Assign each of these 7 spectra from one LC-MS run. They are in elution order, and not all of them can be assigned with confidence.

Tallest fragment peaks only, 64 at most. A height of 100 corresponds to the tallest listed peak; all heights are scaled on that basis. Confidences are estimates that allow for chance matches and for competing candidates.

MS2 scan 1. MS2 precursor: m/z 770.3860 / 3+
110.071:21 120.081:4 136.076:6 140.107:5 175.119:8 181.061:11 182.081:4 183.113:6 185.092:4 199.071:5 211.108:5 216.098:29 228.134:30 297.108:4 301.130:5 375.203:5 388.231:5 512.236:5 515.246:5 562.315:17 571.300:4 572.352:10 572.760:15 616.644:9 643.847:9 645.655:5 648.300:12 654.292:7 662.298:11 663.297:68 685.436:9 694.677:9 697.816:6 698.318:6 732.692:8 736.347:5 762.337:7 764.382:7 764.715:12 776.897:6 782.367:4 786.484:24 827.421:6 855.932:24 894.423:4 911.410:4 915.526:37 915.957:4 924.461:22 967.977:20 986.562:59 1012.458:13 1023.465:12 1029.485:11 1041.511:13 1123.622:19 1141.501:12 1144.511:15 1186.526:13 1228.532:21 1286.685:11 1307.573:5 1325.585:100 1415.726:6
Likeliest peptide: LNFSHGTHEYHAETIK(prop)NVR - 90%
Precursor error: +0.6 ppm | Share of listed intensity explained: 56%
Identified fragments: imm H (110.071); imm F (120.081); imm Y (136.076); y1 (175.119); b2-17 (211.108); b2 (228.134); int(YH) (301.130); b3 (375.203); y3 (388.231); b9^2 (512.236); y9^2 (562.315); y4 (572.352); y10^2 (643.847); y16^3 (645.655); b11^2 (662.298); y5 (685.436); y17^3 (694.677); b12^2 (697.816); b12^2 13C (698.318); y18^3 (732.692); b13^2 (762.337); parent-18^3 (764.382); parent-17^3 (764.715); y12^2 (776.897); y6 (786.484); y13^2 (827.421); y14^2 (855.932); b8 (894.423); y7 (915.526); y15^2 (924.461); y16^2 (967.977); y8 (986.562); b9 (1023.465); y17^2 (1041.511); y9 (1123.622); b10 (1186.526); y10 (1286.685); y11 (1415.726)

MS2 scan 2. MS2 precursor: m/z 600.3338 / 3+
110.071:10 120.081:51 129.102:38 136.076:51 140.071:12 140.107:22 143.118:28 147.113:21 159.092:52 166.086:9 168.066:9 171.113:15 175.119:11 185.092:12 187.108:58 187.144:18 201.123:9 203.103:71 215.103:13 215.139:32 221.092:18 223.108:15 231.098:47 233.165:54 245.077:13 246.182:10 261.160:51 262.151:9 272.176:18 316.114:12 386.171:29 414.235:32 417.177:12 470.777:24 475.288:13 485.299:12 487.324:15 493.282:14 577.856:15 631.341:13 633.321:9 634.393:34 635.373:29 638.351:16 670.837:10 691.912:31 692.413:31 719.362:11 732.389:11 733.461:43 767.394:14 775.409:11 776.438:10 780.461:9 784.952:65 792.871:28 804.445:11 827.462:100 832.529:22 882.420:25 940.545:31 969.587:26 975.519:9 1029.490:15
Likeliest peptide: TEWLDGKHVVFGK(prop)VK - 85%; or none of these - 15%
Precursor error: +1.0 ppm | Share of listed intensity explained: 43%
Identified fragments: imm H (110.071); imm F (120.081); y1-18 (129.102); y1 (147.113); imm W (159.092); a2 (203.103); b2 (231.098); y2 (246.182); int(LDGK) (414.235); b3 (417.177); y8^2 (485.299); y4 (487.324); y10^2 (577.856); y5 (634.393); y11^2 (635.373); y12^2 (691.912); y12^2 13C (692.413); y6 (733.461); y13-17^2 (776.438); y13^2 (784.952); y7 (832.529); y8 (969.587)

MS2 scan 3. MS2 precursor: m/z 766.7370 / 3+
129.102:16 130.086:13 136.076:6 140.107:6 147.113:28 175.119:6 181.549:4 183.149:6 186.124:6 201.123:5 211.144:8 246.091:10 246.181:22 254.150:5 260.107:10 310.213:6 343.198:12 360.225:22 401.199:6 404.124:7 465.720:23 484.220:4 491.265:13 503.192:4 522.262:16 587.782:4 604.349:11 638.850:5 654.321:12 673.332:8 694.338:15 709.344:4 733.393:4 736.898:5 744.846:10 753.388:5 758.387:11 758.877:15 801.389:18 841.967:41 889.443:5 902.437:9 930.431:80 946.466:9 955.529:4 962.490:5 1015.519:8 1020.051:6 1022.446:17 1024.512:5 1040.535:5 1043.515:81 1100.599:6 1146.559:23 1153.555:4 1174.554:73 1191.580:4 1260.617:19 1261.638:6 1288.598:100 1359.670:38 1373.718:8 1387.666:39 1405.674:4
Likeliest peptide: VC(cam)ENIPIVLC(cam)GNKVDIK(prop)DR - 20%; or VC(cam)ENIPIVLC(cam)GNK(prop)VDIKDR - 10%; or none of these - 70%
These differ only in where the modification sits.
Identified fragments under the best match: y1 (175.119); b2 (260.107); b4 (503.192); y12^2 (736.898); y14^2 (841.967); y16^2 (955.529); y17^2 (1020.051); y9 (1100.599); y11 (1373.718)

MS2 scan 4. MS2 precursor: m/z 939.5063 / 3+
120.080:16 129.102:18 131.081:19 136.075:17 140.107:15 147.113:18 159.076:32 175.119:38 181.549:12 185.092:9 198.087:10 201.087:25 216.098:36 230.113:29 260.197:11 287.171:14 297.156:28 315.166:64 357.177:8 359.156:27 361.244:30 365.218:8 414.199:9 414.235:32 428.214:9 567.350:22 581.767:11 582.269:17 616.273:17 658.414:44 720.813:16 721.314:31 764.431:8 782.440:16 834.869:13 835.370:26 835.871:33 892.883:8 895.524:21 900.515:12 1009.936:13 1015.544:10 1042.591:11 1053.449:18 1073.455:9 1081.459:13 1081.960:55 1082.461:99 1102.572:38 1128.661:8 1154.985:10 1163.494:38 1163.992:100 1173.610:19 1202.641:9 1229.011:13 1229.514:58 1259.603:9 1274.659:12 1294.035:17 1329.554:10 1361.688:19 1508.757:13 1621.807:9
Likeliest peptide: NTVVPTK(prop)K(prop)SQIFSTASDNQPTVTIK - 90%
Precursor error: +0.1 ppm | Share of listed intensity explained: 33%
Identified fragments: imm F (120.080); y1-18 (129.102); y1 (147.113); b2-18 (198.087); b2 (216.098); y2 (260.197); a3 (287.171); b3-18 (297.156); b3 (315.166); y3 (361.244); b4 (414.235); int(PTK(prop)K(prop)) (567.350); y6 (658.414); int(PTK(prop)K(prop)SQ) (782.440); y8 (900.515); y9 (1015.544); y10 (1102.572); y11 (1173.610); y12 (1274.659); y13 (1361.688); y14 (1508.757)

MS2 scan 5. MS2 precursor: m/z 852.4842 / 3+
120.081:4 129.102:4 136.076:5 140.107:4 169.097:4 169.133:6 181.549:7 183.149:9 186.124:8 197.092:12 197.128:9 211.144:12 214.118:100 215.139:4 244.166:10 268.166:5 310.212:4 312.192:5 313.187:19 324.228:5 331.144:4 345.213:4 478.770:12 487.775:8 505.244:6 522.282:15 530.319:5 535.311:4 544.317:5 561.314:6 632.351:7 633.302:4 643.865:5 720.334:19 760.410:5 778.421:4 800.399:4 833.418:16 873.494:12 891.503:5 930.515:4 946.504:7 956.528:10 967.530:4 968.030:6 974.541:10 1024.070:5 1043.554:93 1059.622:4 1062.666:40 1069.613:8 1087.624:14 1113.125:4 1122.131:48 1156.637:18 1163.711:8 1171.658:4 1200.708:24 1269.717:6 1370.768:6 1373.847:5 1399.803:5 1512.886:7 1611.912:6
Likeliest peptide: VNVPVIGGHAGK(prop)TIIPLISQC(cam)TPK - 90%
Precursor error: +0.1 ppm | Share of listed intensity explained: 69%
Identified fragments: y1-18 (129.102); int(VP-28) (169.133); int(IP-28) (183.149); a2 (186.124); b2-17 (197.092); int(VP) (197.128); int(IP) (211.144); b2 (214.118); int(TI) (215.139); y2 (244.166); int(PVI) (310.212); b3 (313.187); int(IIP) (324.228); y3 (345.213); y4 (505.244); y9^2 (522.282); int(PVIGGH) (561.314); y5 (633.302); b13^2 (643.865); y6 (720.334); y7 (833.418); b9 (873.494); y8 (946.504); y18^2 (967.530); y18^2 13C (968.030); y19^2 (1024.070); y9 (1043.554); y21-18^2 (1113.125); y21^2 (1122.131); y10 (1156.637); y22^2 (1171.658); y11 (1269.717); y12 (1370.768); b14 (1399.803); b15 (1512.886); y14 (1611.912)

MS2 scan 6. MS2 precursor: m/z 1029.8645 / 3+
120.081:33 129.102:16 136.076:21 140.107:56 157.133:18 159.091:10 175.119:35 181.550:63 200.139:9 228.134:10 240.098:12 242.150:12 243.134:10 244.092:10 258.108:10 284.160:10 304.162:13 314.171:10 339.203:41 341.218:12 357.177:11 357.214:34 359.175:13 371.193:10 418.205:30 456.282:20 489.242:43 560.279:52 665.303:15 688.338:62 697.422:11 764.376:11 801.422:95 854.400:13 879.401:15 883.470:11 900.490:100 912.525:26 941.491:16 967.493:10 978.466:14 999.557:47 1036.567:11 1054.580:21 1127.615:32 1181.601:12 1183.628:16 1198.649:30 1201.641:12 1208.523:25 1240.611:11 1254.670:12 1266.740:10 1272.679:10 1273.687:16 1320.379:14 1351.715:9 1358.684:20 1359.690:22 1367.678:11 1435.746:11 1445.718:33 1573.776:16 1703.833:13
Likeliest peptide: ATK(prop)VGK(prop)DELFALEQSC(cam)AQVVLQAANER - 90%
Precursor error: +0.3 ppm | Share of listed intensity explained: 69%
Identified fragments: imm F (120.081); y1 (175.119); int(QV-28) (200.139); int(QV) (228.134); int(EQ-18) (240.098); int(GK(prop)) (242.150); int(EL) (243.134); int(NE) (244.092); int(EQ) (258.108); y2 (304.162); int(ALE) (314.171); b3-18 (339.203); int(K(prop)VG) (341.218); int(GK(prop)D) (357.177); b3 (357.214); int(LEQ) (371.193); y3 (418.205); b4 (456.282); y4 (489.242); y5 (560.279); y6 (688.338); b6 (697.422); y7 (801.422); y8-17 (883.470); y8 (900.490); b8 (941.491); y9 (999.557); b9-18 (1036.567); b9 (1054.580); y10 (1127.615); b10-18 (1183.628); y11 (1198.649); b10 (1201.641); b11-18 (1254.670); b11 (1272.679); y12 (1358.684); y12 13C (1359.690); y13 (1445.718); y14 (1573.776)

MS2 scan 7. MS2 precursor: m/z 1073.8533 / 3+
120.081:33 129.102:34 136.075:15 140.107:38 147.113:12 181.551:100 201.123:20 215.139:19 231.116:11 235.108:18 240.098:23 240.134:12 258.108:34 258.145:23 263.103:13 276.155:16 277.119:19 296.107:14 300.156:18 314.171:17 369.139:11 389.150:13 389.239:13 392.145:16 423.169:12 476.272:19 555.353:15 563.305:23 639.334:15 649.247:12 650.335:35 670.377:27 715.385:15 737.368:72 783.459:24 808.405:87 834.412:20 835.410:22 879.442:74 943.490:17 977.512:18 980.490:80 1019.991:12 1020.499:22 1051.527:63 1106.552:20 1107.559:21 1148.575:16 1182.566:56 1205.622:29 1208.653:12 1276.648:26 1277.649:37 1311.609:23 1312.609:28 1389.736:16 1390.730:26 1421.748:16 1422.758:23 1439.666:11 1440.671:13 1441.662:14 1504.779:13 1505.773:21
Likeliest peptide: DIKEK(prop)LC(cam)YVALDFEQEMATAASSSSLEK - 60%; or DIK(prop)EKLC(cam)YVALDFEQEMATAASSSSLEK - 30%
These differ only in where the modification sits.
Identified fragments under the best match: imm F (120.081); y1-18 (129.102); imm Y (136.075); y1 (147.113); a2 (201.123); int(DF-28) (235.108); int(EQ-18) (240.098); int(EQ) (258.108); y2-18 (258.145); int(DF) (263.103); y2 (276.155); int(FE) (277.119); int(ALD) (300.156); int(EK(prop)) (314.171); int(QEM) (389.150); y3 (389.239); int(DFE) (392.145); int(C(cam)YV) (423.169); y4 (476.272); int(IKEK(prop)) (555.353); y5 (563.305); y6 (650.335); b5 (670.377); y7 (737.368); b6 (783.459); y8 (808.405); y9 (879.442); b7 (943.490); y10 (980.490); y11 (1051.527); b8 (1106.552); b8 13C (1107.559); y12 (1182.566); b9 (1205.622); y13 (1311.609); y13 13C (1312.609); b11 (1389.736); b11 13C (1390.730); y14 (1439.666); y14 13C (1440.671); y14 13C2 (1441.662); b12 (1504.779); b12 13C (1505.773)

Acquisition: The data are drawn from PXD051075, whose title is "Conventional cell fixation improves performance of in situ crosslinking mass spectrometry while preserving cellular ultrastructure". Species in the dataset: Escherichia coli and Homo sapiens. Sample conditions: strain: A549; material: cells; treatment: no fixation; dose: 1 mM labeling reagent; time: 30 min labeling; medium: Ham's F-12K with 10% FBS. Digestion of the proteins employed trypsin. Measured on Orbitrap Eclipse (HCD).